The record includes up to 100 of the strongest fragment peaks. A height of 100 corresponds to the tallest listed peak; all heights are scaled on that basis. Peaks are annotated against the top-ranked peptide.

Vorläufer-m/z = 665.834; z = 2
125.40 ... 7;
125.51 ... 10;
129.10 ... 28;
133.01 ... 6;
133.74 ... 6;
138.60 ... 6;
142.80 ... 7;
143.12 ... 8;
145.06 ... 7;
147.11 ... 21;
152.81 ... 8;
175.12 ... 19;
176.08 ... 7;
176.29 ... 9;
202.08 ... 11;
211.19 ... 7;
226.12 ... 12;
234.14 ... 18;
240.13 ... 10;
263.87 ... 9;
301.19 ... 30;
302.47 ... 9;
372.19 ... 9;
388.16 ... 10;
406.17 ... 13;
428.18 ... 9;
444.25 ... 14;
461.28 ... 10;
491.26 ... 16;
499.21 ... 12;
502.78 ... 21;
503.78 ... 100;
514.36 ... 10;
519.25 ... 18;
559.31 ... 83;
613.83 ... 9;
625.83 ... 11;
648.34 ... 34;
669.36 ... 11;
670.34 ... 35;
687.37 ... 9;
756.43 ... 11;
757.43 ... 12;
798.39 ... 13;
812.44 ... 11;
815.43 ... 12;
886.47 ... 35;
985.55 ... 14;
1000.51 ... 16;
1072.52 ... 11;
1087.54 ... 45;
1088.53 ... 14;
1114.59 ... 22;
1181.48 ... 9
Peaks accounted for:
559.31,y5
1087.54,y10
670.34,y6-NH3
886.47,y8
129.10,y1-H2O
147.11,y1
234.14,y2
1000.51,y9
444.25,y4-H2O
798.39,y7-NH3
815.43,y7
226.12,b3-H2O
499.21,b6-NH3
669.36,y6-H2O
687.37,y6
428.18,b5-NH3
145.06,b2
Proposed sequence: GSVSNAQQPDLSK - high, 99%
Modifications: none
Intensity explained: 42%
Bonds covered: 9 of 12
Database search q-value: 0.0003
Protein: Glucocorticoid receptor (NR3C1, P04150)
Location: 68-80
Observed mass: 1329.653 Da
Residues the ladder does not order: G1-S2, P9-L11

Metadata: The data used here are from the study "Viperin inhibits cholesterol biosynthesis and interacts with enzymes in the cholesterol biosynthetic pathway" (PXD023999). The analysed material came from Homo sapiens. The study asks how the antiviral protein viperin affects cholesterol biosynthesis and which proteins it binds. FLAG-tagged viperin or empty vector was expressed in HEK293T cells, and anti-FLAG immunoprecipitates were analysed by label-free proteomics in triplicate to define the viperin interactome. The digest was prepared with trypsin. The spectra come from Orbitrap Fusion, and fragmentation was by HCD.